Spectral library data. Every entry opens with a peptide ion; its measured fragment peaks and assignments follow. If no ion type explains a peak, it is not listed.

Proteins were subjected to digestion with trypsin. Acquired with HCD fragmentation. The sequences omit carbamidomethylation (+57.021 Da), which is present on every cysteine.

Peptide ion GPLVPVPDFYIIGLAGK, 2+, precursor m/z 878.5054
127.0867 16 a2
129.1021 7 y1-18
136.0756 29 Y immonium
155.0817 56 b2
240.1706 29 a3
268.1657 100 b3
339.2395 41 a4
360.1541 11 internal-PDF
367.2345 11 b4
445.2760 11 y5
523.2201 11 internal-PDFY
558.3627 9 y6
597.3390 7 y11^2+
636.3036 18 internal-PDFYI
671.4478 9 y7
749.3899 7 internal-PDFYII
834.5112 7 y8
1193.6609 31 y11
1389.7888 53 y13
Conf.: 99%

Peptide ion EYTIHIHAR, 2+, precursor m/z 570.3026
84.0451 19 E-18 immonium
86.0972 40 L/I immonium
102.0555 16 a1
110.0718 63 H immonium
136.0758 29 Y immonium
175.1192 37 y1
209.1039 7 internal-HA
223.1555 14 internal-IH-28
246.1557 19 y2
251.1507 18 internal-IH
265.1184 79 a2
275.1026 17 b2-18
293.1136 23 b2
317.1832 61 y5^2+
352.1970 8 internal-TIH
366.1891 14 y3-17
373.7240 10 y6^2+
376.1508 29 b3-18
383.2152 56 y3
394.1617 16 b3
424.2492 16 y7^2+
496.2996 66 y4
561.2974 20 parent-18^2+
616.3279 9 y5-17
626.2951 10 b5-18
633.3581 100 y5
644.3053 6 b5
746.4426 27 y6
847.4900 41 y7
Conf.: 99%

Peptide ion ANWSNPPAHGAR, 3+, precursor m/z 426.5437
110.0718 26 H immonium
112.0872 3 R-17 immonium
158.0929 10 a2
159.0919 93 W immonium
169.0611 24 b2-17
174.0884 3 internal-SN-28
175.1191 15 y1
186.0875 21 b2
187.0885 4 b2 isotope
202.0822 12 internal-SN
220.6221 13 y4^2+
256.1085 5 internal-WS-18
256.1407 3 y5^2+
266.1496 4 internal-PPA
274.1169 3 internal-WS
303.1780 15 y3
304.6673 31 y6^2+
353.1936 100 y7^2+
355.1409 4 b3-17
401.7014 3 y8-17^2+
410.2160 4 y8^2+
440.2372 16 y4
453.7299 4 y9^2+
511.2744 16 y5
556.2159 5 b5-17
591.3061 3 y6-17
608.3274 65 y6
688.3514 4 y7-17
705.3802 47 y7
819.4225 9 y8
906.4539 10 y9
Conf.: 99%

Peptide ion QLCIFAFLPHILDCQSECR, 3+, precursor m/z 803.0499
175.1191 25 y1
214.1549 50 a2
219.1131 24 internal-FA
235.1202 48 internal-PH
242.1499 28 b2
348.2021 14 internal-LPH
366.1831 22 internal-FAF
385.1537 64 b3-17
402.1789 19 b3
492.2268 14 internal-CIFA
498.2395 16 b4-17
659.2891 25 y10^2+
707.8124 78 y11^2+
797.3812 20 parent-17^3+
839.3110 49 y6
862.4241 14 b7-18
873.4105 14 y14^2+
946.9349 16 y15^2+
954.3426 42 y7
975.5103 17 b8-18
1067.4263 76 y8
1180.5177 43 y9
1317.5780 24 y10
1414.6163 100 y11
Conf.: 99%

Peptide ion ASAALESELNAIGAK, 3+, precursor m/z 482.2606
102.0555 93 E immonium
129.1025 55 y1-18
130.0866 34 y1-17
131.0817 46 a2
141.0658 19 b2-18
147.1129 55 y1
157.1337 31 internal-AL-28
158.0923 16 internal-NA-28
159.0768 51 b2
171.1134 9 internal-IG
185.1287 23 internal-AL
186.0874 23 internal-NA
189.0871 16 internal-ES-28
199.0719 23 internal-ES-18
201.1235 27 y2-17
212.1032 54 b3-18
215.1391 26 internal-LE-28
217.0823 23 internal-ES
218.1501 19 y2
228.1342 22 internal-LN
230.1138 61 b3
242.1498 13 internal-AIG
243.1336 27 internal-LE
256.1663 14 internal-AAL
273.1555 13 a4
275.1716 100 y3
299.1720 29 internal-LNA
301.1508 37 b4
343.1981 10 internal-SAAL
388.2558 49 y4
414.2344 15 b5
459.2928 46 y5
556.3102 19 y6-17
573.3362 93 y6
612.3004 9 b7-18
686.4210 56 y7
815.4615 11 y8
902.4935 31 y9
1031.5336 11 y10
Conf.: 99%